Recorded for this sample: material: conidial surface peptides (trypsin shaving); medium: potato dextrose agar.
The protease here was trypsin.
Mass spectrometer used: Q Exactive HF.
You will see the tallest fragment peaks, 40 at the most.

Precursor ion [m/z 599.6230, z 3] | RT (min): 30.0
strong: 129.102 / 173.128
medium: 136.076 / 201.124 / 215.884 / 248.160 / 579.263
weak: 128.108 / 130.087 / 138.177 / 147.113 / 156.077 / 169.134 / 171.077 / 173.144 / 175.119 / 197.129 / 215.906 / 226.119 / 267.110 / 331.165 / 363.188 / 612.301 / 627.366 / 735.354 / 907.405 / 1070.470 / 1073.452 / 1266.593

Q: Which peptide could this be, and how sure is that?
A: TVSDKPVYGDGVTDDTK [99%]

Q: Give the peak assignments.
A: 147.113: y_1, 248.160: y_2, 363.188: y_3, 579.263: y_5, 735.354: y_7, 907.405: y_9, 1070.470: y_10, 1266.593: y_12, 201.124: b_2, 129.102: y_1-H2O, 130.087: y_1-NH3, 173.128: a_2, 169.134: int PV-CO, 197.129: int PV, 331.165: int SDK, 136.076: Y immonium